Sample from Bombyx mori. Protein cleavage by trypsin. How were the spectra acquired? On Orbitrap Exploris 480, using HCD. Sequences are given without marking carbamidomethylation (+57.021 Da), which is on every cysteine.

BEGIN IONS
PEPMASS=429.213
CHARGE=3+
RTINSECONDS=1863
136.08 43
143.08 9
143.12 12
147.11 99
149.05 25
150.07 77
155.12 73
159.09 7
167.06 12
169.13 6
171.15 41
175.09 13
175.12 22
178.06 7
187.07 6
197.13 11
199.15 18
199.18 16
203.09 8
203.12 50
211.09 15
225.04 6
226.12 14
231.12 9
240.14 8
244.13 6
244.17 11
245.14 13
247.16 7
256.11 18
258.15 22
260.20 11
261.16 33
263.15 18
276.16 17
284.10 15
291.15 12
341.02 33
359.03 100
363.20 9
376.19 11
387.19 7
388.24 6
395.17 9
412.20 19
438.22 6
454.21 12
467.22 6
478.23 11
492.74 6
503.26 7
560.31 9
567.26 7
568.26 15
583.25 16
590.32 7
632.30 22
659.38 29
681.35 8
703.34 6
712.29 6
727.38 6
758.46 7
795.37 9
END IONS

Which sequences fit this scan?
#1 VMAAGEHTIN(deam)NK, 0.90
#2 VMAAGEHTINN(deam)K, 0.10
The fragments leave the site open.

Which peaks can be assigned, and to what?
- 147.11: y1
- 261.16: y2
- 376.19: y3
- 245.14: y4++
- 590.32: y5
- 727.38: y6
- 492.74: y9++
- 231.12: b2
- 244.13: y2-NH3
- 412.20: b5-H2O
- 203.12: a2
- 395.17: int AGEH

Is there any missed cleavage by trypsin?
No.

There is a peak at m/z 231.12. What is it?
The peak at m/z 231.12 is assigned to b2, which represents the first 2 residues (VM), charge 1+.